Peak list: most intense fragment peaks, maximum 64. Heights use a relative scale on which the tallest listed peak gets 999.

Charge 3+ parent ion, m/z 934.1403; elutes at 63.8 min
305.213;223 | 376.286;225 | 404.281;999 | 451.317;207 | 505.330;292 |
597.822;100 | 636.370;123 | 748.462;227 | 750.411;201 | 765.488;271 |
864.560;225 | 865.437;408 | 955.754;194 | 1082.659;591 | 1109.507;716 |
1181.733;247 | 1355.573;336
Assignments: {"intact tag": 305.213, "a_1": 376.286, "b_1": 404.281, "y_1": 451.317, "b_2": 505.330, "b_3": 636.370, "y_4-NH3": 748.462, "b_4": 750.411, "y_4": 765.488, "y_5": 864.560, "b_5": 865.437, "y_7": 1082.659, "b_7": 1109.507, "y_8": 1181.733, "b_9": 1355.573}
Top hit: [TMTpro]-VTMNDEDMDTYVFAVGTRK[TMTpro] (confident)
Bond coverage: 12 of 18
Source protein: PAT complex subunit CCDC47 (CCDC47, Q96A33)
Location: 249-267
Organism: Homo sapiens

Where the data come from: Organism of origin: Homo sapiens. Experimental condition: run type: fraction series; extract: whole proteome (no phospho-enrichment); tmt channels: vehicle (DMSO) or ALK inhibitor (AL1), monoculture or coculture with fibroblasts, 4 replicates each; fraction: 15. Cleaved with trypsin. Recorded on Q Exactive.